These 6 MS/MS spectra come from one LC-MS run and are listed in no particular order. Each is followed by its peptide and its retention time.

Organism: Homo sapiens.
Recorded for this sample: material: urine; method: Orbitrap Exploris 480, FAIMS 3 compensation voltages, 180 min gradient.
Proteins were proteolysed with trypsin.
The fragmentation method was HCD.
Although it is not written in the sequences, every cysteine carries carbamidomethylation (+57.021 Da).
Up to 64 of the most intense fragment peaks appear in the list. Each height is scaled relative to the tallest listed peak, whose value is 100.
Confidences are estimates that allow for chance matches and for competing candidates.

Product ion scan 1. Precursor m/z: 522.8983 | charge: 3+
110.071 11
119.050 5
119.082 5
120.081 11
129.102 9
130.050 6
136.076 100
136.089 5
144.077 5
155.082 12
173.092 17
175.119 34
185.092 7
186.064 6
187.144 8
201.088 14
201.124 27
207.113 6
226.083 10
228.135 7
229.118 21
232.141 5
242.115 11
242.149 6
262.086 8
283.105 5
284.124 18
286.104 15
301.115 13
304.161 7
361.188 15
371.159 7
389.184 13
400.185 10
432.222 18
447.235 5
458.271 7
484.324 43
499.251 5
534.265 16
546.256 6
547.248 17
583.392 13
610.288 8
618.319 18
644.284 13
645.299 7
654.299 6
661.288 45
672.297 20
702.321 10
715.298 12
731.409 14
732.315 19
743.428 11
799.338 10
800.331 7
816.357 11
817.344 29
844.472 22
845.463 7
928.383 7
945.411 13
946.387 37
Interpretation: SPGFPGEYANDQER
Match confidence: 0.99
Alternative assignments: none
Assigned peaks:
110.071 11 n/a
119.050 5 n/a
119.082 5 n/a
120.081 11 Imm-F
129.102 9 n/a
130.050 6 n/a
136.076 100 Imm-Y
136.089 5 n/a
144.077 5 n/a
155.082 12 n/a
173.092 17 n/a
175.119 34 y1
185.092 7 b2
186.064 6 n/a
187.144 8 n/a
201.088 14 n/a
201.124 27 n/a
207.113 6 n/a
226.083 10 n/a
228.135 7 n/a
229.118 21 n/a
232.141 5 n/a
242.115 11 b3
242.149 6 n/a
262.086 8 n/a
283.105 5 n/a
284.124 18 internal PGE
286.104 15 n/a
301.115 13 internal AND
304.161 7 y2
361.188 15 a4
371.159 7 n/a
389.184 13 b4
400.185 10 n/a
432.222 18 y3
447.235 5 n/a
458.271 7 n/a
484.324 43 n/a
499.251 5 n/a
534.265 16 n/a
546.256 6 n/a
547.248 17 y4
583.392 13 n/a
610.288 8 n/a
618.319 18 n/a
644.284 13 n/a
645.299 7 n/a
654.299 6 b7-H2O
661.288 45 y5
672.297 20 b7
702.321 10 n/a
715.298 12 y6-NH3
731.409 14 n/a
732.315 19 y6
743.428 11 n/a
799.338 10 n/a
800.331 7 n/a
816.357 11 n/a
817.344 29 b8-H2O
844.472 22 n/a
845.463 7 n/a
928.383 7 n/a
945.411 13 n/a
946.387 37 n/a
Recorded at 41.4 min

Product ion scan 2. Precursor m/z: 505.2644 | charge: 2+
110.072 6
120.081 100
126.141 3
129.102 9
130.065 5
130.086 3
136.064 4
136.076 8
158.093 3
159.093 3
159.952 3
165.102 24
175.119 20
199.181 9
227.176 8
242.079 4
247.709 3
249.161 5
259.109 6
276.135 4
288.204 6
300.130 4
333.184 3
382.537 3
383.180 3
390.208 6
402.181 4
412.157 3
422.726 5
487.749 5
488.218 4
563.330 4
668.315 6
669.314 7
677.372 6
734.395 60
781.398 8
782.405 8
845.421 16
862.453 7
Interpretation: FQGNQFLR
Match confidence: 0.99
Alternative assignments: none
Assigned peaks:
110.072 6 n/a
120.081 100 Imm-F
126.141 3 n/a
129.102 9 n/a
130.065 5 n/a
130.086 3 n/a
136.064 4 n/a
136.076 8 n/a
158.093 3 y1-NH3
159.093 3 n/a
159.952 3 n/a
165.102 24 n/a
175.119 20 y1
199.181 9 n/a
227.176 8 n/a
242.079 4 n/a
247.709 3 n/a
249.161 5 n/a
259.109 6 b2-NH3
276.135 4 b2
288.204 6 y2
300.130 4 internal QGN
333.184 3 n/a
382.537 3 n/a
383.180 3 n/a
390.208 6 n/a
402.181 4 n/a
412.157 3 n/a
422.726 5 n/a
487.749 5 n/a
488.218 4 n/a
563.330 4 y4
668.315 6 n/a
669.314 7 n/a
677.372 6 y5
734.395 60 y6
781.398 8 n/a
782.405 8 n/a
845.421 16 y7-NH3
862.453 7 y7
Recorded at 40.6 min

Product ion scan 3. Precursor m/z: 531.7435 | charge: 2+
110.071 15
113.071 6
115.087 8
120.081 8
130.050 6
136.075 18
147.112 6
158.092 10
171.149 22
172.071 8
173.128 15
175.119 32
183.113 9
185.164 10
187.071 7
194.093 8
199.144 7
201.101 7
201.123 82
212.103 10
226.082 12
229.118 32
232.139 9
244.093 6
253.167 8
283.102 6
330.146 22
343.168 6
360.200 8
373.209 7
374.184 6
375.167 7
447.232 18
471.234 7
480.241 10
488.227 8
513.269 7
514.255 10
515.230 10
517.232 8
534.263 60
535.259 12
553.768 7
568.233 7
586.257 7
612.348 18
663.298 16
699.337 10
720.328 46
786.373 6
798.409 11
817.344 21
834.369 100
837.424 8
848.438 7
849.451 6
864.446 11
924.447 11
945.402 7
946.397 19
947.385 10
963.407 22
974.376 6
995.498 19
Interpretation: VENGESSQGR
Match confidence: 0.99
Alternative assignments: none
Assigned peaks:
110.071 15 n/a
113.071 6 n/a
115.087 8 n/a
120.081 8 n/a
130.050 6 n/a
136.075 18 n/a
147.112 6 n/a
158.092 10 y1-NH3
171.149 22 n/a
172.071 8 internal NG
173.128 15 n/a
175.119 32 y1
183.113 9 n/a
185.164 10 n/a
187.071 7 internal GE
194.093 8 n/a
199.144 7 n/a
201.101 7 n/a
201.123 82 a2
212.103 10 n/a
226.082 12 internal EN-H2O
229.118 32 b2
232.139 9 y2
244.093 6 internal EN
253.167 8 n/a
283.102 6 n/a
330.146 22 n/a
343.168 6 b3
360.200 8 y3
373.209 7 n/a
374.184 6 n/a
375.167 7 n/a
447.232 18 y4
471.234 7 n/a
480.241 10 n/a
488.227 8 n/a
513.269 7 n/a
514.255 10 n/a
515.230 10 n/a
517.232 8 y5-NH3
534.263 60 y5
535.259 12 n/a
553.768 7 n/a
568.233 7 n/a
586.257 7 n/a
612.348 18 n/a
663.298 16 y6
699.337 10 n/a
720.328 46 y7
786.373 6 n/a
798.409 11 n/a
817.344 21 y8-NH3
834.369 100 y8
837.424 8 n/a
848.438 7 n/a
849.451 6 n/a
864.446 11 n/a
924.447 11 n/a
945.402 7 y9-H2O
946.397 19 y9-NH3
947.385 10 n/a
963.407 22 y9
974.376 6 n/a
995.498 19 n/a
Recorded at 42.3 min

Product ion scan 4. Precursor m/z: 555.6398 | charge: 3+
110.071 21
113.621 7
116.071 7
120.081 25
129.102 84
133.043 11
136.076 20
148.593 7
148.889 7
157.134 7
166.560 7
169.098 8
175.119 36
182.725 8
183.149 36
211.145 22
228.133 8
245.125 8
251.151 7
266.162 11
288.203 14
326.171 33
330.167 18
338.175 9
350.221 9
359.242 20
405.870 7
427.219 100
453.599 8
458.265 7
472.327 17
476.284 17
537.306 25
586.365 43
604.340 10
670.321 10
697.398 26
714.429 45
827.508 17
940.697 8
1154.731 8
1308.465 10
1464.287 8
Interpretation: CPHKFPAIQNLALR
Match confidence: 0.99
Alternative assignments: none
Assigned peaks:
110.071 21 Imm-H
113.621 7 n/a
116.071 7 n/a
120.081 25 Imm-F
129.102 84 n/a
133.043 11 a1
136.076 20 n/a
148.593 7 n/a
148.889 7 n/a
157.134 7 n/a
166.560 7 n/a
169.098 8 n/a
175.119 36 y1
182.725 8 n/a
183.149 36 n/a
211.145 22 n/a
228.133 8 n/a
245.125 8 n/a
251.151 7 n/a
266.162 11 n/a
288.203 14 y2
326.171 33 n/a
330.167 18 n/a
338.175 9 n/a
350.221 9 n/a
359.242 20 y3
405.870 7 n/a
427.219 100 n/a
453.599 8 n/a
458.265 7 n/a
472.327 17 y4
476.284 17 n/a
537.306 25 n/a
586.365 43 y5
604.340 10 n/a
670.321 10 b5
697.398 26 y6-NH3
714.429 45 y6
827.508 17 y7
940.697 8 n/a
1154.731 8 n/a
1308.465 10 n/a
1464.287 8 n/a
Recorded at 49.7 min

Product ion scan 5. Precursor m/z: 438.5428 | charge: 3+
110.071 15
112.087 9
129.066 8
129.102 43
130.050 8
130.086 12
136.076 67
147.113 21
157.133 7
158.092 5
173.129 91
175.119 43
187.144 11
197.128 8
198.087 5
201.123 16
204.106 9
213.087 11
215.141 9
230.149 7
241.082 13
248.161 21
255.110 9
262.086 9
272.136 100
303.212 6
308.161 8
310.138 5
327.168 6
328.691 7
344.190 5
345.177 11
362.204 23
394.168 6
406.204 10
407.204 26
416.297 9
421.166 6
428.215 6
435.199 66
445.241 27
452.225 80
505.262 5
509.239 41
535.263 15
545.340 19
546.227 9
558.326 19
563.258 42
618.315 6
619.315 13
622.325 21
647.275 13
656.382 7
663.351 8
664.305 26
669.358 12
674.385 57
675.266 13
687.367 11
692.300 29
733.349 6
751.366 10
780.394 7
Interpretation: RDYQELM(+15.99)NTK
Match confidence: 0.99
Alternative assignments: none
Assigned peaks:
110.071 15 n/a
112.087 9 Imm-R-NH3
129.066 8 n/a
129.102 43 y1-H2O
130.050 8 n/a
130.086 12 y1-NH3
136.076 67 Imm-Y
147.113 21 y1
157.133 7 n/a
158.092 5 n/a
173.129 91 n/a
175.119 43 n/a
187.144 11 n/a
197.128 8 n/a
198.087 5 n/a
201.123 16 n/a
204.106 9 n/a
213.087 11 n/a
215.141 9 n/a
230.149 7 y2-H2O
241.082 13 n/a
248.161 21 y2
255.110 9 b2-NH3
262.086 9 internal M(+15.99)N
272.136 100 b2
303.212 6 n/a
308.161 8 n/a
310.138 5 n/a
327.168 6 n/a
328.691 7 n/a
344.190 5 y3-H2O
345.177 11 y3-NH3
362.204 23 y3
394.168 6 n/a
406.204 10 n/a
407.204 26 a3
416.297 9 n/a
421.166 6 n/a
428.215 6 n/a
435.199 66 b3
445.241 27 y4-CH4SO
452.225 80 n/a
505.262 5 n/a
509.239 41 y4
535.263 15 a4
545.340 19 n/a
546.227 9 b4-NH3
558.326 19 y5-CH4SO
563.258 42 b4
618.315 6 n/a
619.315 13 n/a
622.325 21 y5
647.275 13 n/a
656.382 7 n/a
663.351 8 n/a
664.305 26 a5
669.358 12 n/a
674.385 57 n/a
675.266 13 n/a
687.367 11 y6-CH4SO
692.300 29 b5
733.349 6 y6-H2O
751.366 10 y6
780.394 7 n/a
Recorded at 16.4 min

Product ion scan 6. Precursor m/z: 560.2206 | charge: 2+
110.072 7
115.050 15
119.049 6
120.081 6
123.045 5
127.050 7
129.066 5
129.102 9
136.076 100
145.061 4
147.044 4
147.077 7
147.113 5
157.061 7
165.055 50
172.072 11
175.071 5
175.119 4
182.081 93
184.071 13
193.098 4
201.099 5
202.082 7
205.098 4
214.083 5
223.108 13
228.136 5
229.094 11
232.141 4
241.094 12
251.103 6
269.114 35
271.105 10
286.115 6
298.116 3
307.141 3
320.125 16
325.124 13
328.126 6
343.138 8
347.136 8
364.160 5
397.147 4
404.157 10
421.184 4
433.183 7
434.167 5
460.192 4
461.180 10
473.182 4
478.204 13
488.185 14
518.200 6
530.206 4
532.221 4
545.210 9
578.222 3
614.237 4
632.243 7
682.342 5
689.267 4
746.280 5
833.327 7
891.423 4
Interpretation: GGGGGGYGSGGSSY
Match confidence: 0.99
Alternative assignments: none
Assigned peaks:
110.072 7 n/a
115.050 15 b2
119.049 6 n/a
120.081 6 n/a
123.045 5 n/a
127.050 7 internal GS-H2O
129.066 5 n/a
129.102 9 n/a
136.076 100 Imm-Y
145.061 4 internal GS
147.044 4 n/a
147.077 7 internal SS-CO
147.113 5 n/a
157.061 7 internal SS-H2O
165.055 50 n/a
172.072 11 b3
175.071 5 internal SS
175.119 4 n/a
182.081 93 y1
184.071 13 internal GSG-H2O
193.098 4 n/a
201.099 5 a4
202.082 7 internal GSG
205.098 4 n/a
214.083 5 n/a
223.108 13 n/a
228.136 5 n/a
229.094 11 b4
232.141 4 n/a
241.094 12 n/a
251.103 6 y2-H2O
269.114 35 y2
271.105 10 n/a
286.115 6 b5
298.116 3 n/a
307.141 3 n/a
320.125 16 n/a
325.124 13 b6-H2O
328.126 6 n/a
343.138 8 b6
347.136 8 n/a
364.160 5 n/a
397.147 4 n/a
404.157 10 n/a
421.184 4 n/a
433.183 7 n/a
434.167 5 n/a
460.192 4 n/a
461.180 10 n/a
473.182 4 n/a
478.204 13 n/a
488.185 14 b7-H2O
518.200 6 n/a
530.206 4 n/a
532.221 4 n/a
545.210 9 b8-H2O
578.222 3 n/a
614.237 4 y7
632.243 7 b9-H2O
682.342 5 n/a
689.267 4 b10-H2O
746.280 5 b11-H2O
833.327 7 n/a
891.423 4 n/a
Recorded at 21.3 min